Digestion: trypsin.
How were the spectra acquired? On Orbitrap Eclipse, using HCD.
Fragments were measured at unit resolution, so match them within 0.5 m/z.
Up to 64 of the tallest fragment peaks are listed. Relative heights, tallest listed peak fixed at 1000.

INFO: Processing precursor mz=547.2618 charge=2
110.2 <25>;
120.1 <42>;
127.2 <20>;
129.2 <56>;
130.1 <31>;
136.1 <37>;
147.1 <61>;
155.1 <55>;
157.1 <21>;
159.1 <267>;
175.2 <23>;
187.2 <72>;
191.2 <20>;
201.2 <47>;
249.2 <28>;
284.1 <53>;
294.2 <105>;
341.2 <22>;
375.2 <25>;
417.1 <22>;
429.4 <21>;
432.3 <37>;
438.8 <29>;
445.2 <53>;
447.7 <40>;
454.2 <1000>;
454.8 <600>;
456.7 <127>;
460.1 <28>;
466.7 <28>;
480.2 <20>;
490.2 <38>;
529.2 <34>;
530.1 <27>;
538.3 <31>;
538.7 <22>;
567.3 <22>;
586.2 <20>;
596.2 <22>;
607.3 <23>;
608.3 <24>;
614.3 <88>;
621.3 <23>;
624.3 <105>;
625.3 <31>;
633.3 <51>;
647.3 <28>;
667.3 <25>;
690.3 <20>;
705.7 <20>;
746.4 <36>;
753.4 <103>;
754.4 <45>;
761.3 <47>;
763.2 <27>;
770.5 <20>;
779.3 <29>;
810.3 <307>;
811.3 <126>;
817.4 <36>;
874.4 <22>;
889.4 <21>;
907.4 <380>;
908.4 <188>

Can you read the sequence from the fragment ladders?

At charge 2+, a precursor m/z of 547.2618 gives a neutral mass of 1092.509 Da.

y series, C-terminal end first, starting from the mass of water plus a proton (19.018):
y1 147.1: +128.1 = K/Q
y2 294.2: +147.1 = F
y(n) 480.2: +186.0 = a gap, perhaps W, or A + D, or E + G, or S + V
y(n) 567.3: +87.1 = S
y(n) 624.3: +57.0 = G
y(n) 753.4: +129.1 = E
y(n) 810.3: +56.9 = G
y(n) 907.4: +97.1 = P
From the last y ion up to MH+: 186.1 = a gap, perhaps W, or A + D, or E + G, or S + V

From a start of one proton (1.007), the b ions read from the N-terminal end:
b(n) 187.2: +186.2 = a gap, perhaps W, or A + D, or E + G, or S + V
b(n) 284.1: +96.9 = P
b(n) 341.2: +57.1 = G
b(n) 614.3: +273.1 = a gap, perhaps S + W

These steps get as far as [186.2 Da]PGEGS[186.0 Da]F(K/Q), leaving the gaps open.

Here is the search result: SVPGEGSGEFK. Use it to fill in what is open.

SV weighs 186.100, for the gap of 186.2.
GE weighs 186.064, for the gap of 186.0.
Whole peptide: calculated 1092.509 Da, measured 1092.509.

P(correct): 99%
Annotated peaks: 454.2 [y9 2+], 907.4 [y9], 810.3 [y8], 159.1 [a2], 908.4 [y9 M+1], 811.3 [y8 M+1], 624.3 [y6], 294.2 [y2], 753.4 [y7], 614.3 [b7], 187.2 [b2], 147.1 [y1], 129.2 [y1-H2O], 284.1 [b3], 754.4 [y7 M+1], 120.1 [Imm-F], 625.3 [y6 M+1], 607.3 [y6-NH3], 596.2 [b7-H2O], 567.3 [y5], 341.2 [b4], 889.4 [y9-H2O], 480.2 [y4]